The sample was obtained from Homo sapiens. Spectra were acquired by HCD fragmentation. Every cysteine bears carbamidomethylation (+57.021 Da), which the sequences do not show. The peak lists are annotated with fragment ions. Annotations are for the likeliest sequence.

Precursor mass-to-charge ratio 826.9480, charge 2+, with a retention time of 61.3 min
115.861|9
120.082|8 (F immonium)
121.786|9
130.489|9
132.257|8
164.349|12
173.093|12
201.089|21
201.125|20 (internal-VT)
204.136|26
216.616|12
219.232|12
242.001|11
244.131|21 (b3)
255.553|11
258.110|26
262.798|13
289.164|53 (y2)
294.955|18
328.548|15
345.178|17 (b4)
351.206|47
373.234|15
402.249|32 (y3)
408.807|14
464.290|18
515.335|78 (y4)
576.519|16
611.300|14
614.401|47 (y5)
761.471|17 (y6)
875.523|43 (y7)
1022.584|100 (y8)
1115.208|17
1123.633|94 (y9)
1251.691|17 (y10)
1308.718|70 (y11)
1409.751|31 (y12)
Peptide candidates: {"SGVTGQTFNFVLINR": "confident, 99%"}
Formula: C74H117N21O22
Monoisotopic mass: 1651.8682 Da
Error: +8.0 ppm
Explained intensity: 64%
Bonds covered: 11 of 14
Precursor neutral mass: 1651.881 Da
Order not shown by the fragments: S1-V3, N14-R15